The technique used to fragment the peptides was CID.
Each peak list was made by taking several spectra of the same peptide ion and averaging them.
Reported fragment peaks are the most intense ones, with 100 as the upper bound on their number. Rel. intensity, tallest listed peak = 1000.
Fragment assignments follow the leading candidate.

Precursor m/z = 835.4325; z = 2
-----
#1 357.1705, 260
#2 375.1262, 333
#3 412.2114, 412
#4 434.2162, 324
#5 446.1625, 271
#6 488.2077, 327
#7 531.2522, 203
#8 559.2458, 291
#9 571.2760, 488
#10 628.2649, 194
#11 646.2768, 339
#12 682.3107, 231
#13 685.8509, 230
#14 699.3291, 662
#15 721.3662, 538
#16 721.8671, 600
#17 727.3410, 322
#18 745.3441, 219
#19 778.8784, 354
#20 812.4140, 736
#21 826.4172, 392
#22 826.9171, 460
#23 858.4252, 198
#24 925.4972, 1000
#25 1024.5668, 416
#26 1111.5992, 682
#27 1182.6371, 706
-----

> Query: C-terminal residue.
Lysine [K].

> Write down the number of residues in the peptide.
Length: 16 residues.

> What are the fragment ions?
434.2162 y4; 571.2760 y5 +H; 699.3291 y6 +Q; 812.4140 y7 +L; 925.4972 y8 +L; 1024.5668 y9 +V; 1111.5992 y10 +S; 1182.6371 y11 +A; 685.8509 y13++ +GM; 721.3662 y14++ +A; 778.8784 y15++ +D; 357.1705 b4; 488.2077 b5 +M; 559.2458 b6 +A; 646.2768 b7 +S; 745.3441 b8 +V; 858.4252 b9 +L; 682.3107 y6-NH3; 628.2649 b7-H2O; 727.3410 b8-H2O; 531.2522 a6; 826.4172 parent-H2O++; 826.9171 parent-NH3++; 375.1262 int. DAGM; 721.8671 y14++ M+1

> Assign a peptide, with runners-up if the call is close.
LDAGMASVLLQHSEAK
How sure: confident